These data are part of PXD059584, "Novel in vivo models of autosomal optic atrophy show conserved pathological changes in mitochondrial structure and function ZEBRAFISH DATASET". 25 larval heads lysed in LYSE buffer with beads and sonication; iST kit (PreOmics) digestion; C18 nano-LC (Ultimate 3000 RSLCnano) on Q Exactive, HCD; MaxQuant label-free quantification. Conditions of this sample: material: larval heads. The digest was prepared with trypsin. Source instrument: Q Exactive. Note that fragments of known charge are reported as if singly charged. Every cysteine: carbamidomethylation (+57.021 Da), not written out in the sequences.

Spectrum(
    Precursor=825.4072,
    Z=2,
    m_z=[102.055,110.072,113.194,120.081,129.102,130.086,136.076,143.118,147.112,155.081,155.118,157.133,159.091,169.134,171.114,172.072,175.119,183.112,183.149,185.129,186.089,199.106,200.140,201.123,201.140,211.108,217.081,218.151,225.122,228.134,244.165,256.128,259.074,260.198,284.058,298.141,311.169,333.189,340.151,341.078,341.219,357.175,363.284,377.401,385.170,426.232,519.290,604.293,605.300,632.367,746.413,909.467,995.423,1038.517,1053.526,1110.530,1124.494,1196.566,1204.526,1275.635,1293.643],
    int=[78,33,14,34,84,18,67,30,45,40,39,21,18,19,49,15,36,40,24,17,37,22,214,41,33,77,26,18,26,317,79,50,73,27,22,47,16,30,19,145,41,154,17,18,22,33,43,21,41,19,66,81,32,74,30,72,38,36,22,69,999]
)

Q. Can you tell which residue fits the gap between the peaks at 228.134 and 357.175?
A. Gap of 129.041 observed, consistent with residue mass 129.043 for glutamate (E).

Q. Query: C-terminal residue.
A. Arginine (R)

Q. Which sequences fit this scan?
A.
1. NLEPGTEYNLSVSAR (99%)

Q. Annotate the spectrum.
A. 102.055 -> imm. E; 136.076 -> imm. Y; 155.081 -> PG internal; 175.119 -> y1; 183.112 -> LS-H2O internal; 200.140 -> a2; 201.123 -> LS internal; 211.108 -> b2-NH3; 228.134 -> b2; 256.128 -> PGT internal; 333.189 -> y3; 340.151 -> b3-NH3; 357.175 -> b3; 385.170 -> EPGT internal; 519.290 -> y5; 632.367 -> y6; 746.413 -> y7; 909.467 -> y8; 1038.517 -> y9; 1275.635 -> y12-H2O; 1293.643 -> y12

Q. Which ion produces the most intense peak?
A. Ion y12 is the peak at m/z 1293.643: the last 12 residues (PGTEYNLSVSAR), charge 1+.

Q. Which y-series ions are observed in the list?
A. y1, y3, y5, y6, y7, y8, y9 and y12.

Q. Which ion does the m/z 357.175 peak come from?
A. The ion b3 accounts for m/z 357.175: the first 3 residues (NLE), charge 1+.

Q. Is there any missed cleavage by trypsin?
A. There are none.